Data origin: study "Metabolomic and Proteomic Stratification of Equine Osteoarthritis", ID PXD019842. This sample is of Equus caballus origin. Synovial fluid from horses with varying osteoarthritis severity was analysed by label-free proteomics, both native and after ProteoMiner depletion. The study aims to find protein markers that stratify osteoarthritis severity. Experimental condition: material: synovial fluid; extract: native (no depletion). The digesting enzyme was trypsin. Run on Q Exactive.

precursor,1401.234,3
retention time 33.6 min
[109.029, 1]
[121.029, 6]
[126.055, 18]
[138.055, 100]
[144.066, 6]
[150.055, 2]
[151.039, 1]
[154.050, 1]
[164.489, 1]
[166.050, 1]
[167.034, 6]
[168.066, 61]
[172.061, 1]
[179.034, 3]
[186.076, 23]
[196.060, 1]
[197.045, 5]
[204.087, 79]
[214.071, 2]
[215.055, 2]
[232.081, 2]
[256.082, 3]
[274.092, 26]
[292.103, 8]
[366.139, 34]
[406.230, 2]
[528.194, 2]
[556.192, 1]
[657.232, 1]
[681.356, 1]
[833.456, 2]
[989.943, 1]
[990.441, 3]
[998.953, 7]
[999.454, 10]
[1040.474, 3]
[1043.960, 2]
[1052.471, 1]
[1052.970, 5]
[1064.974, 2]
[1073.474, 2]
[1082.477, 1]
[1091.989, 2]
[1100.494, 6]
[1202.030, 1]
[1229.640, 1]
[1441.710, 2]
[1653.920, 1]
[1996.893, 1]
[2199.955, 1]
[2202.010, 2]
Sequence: N[Glycan:HexNAc4Hex5NeuAc2]GSHC[Carbamidomethyl]PDKFC[Carbamidomethyl]LFQSATK (0.90)
Modified residues: an N-glycan of composition HexNAc4Hex5NeuAc2 on N1, carbamidomethylation on C5 and carbamidomethylation on C10 | Elemental formula: C169H265N31O88S2 | Monoisotopic mass: 4200.6656 Da | Explained intensity: 82% | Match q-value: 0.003 | Neutral mass: 4200.680 Da | Order not shown by the fragments: N1-C5, P6-D7, K8-L11, F12-Q13, S14-K17
Explained peaks: 138.055 (oxonium HexNAc fragment), 204.087 (oxonium HexNAc), 168.066 (oxonium HexNAc-2H2O), 366.139 (oxonium HexHexNAc), 274.092 (oxonium NeuAc-H2O), 186.076 (oxonium HexNAc-H2O), 999.454 (Y0++ isotope), 292.103 (oxonium NeuAc), 998.953 (Y0++), 144.066 (oxonium HexNAc fragment), 1100.494 (Y1++), 406.230 (y4), 1441.710 (y12), 528.194 (oxonium Hex2HexNAc), 1229.640 (y10), 1996.893 (Y0), 681.356 (y6), 556.192 (b5), 2199.955 (Y1), 1202.030 (Y2++), 657.232 (oxonium HexHexNAcNeuAc)